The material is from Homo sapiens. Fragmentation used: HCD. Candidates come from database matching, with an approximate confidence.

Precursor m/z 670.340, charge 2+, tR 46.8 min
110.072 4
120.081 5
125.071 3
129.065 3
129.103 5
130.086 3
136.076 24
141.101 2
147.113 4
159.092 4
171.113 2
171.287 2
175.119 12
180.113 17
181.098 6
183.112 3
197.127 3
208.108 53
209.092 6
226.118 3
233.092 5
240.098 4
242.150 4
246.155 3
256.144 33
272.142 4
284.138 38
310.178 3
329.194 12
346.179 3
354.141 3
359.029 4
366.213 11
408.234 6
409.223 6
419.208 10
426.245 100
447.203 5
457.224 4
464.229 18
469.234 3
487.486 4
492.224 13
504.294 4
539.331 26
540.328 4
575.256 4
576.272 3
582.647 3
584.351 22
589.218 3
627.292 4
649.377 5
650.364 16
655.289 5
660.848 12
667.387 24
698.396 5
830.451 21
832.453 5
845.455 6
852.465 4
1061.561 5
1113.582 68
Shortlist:
* QPPWYQLPPGR with an M+1 precursor (60%)
* Q[Deamidated]PPWYQLPPGR (30%)
Neutral mass: 1338.665 Da (M+1 peak)
Ion assignments under the best match:
110.072 4 ?
120.081 5 ?
125.071 3 ?
129.065 3 ?
129.103 5 ?
130.086 3 ?
136.076 24 imm Y
141.101 2 ?
147.113 4 ?
159.092 4 imm W
171.113 2 ?
171.287 2 ?
175.119 12 y1
180.113 17 ?
181.098 6 ?
183.112 3 ?
197.127 3 ?
208.108 53 b2-18
209.092 6 b2-17
226.118 3 b2
233.092 5 ?
240.098 4 ?
242.150 4 QL internal
246.155 3 ?
256.144 33 PW-28 internal
272.142 4 ?
284.138 38 PW internal
310.178 3 ?
329.194 12 y3
346.179 3 ?
354.141 3 ?
359.029 4 ?
366.213 11 ?
408.234 6 y4-18
409.223 6 y4-17
419.208 10 ?
426.245 100 y4
447.203 5 PWY internal
457.224 4 ?
464.229 18 ?
469.234 3 ?
487.486 4 ?
492.224 13 b4-17
504.294 4 ?
539.331 26 y5
540.328 4 ?
575.256 4 ?
576.272 3 ?
582.647 3 ?
584.351 22 ?
589.218 3 ?
627.292 4 ?
649.377 5 ?
650.364 16 y6-17
655.289 5 b5-17
660.848 12 p-18^2
667.387 24 y6
698.396 5 ?
830.451 21 y7
832.453 5 ?
845.455 6 ?
852.465 4 ?
1061.561 5 ?
1113.582 68 y9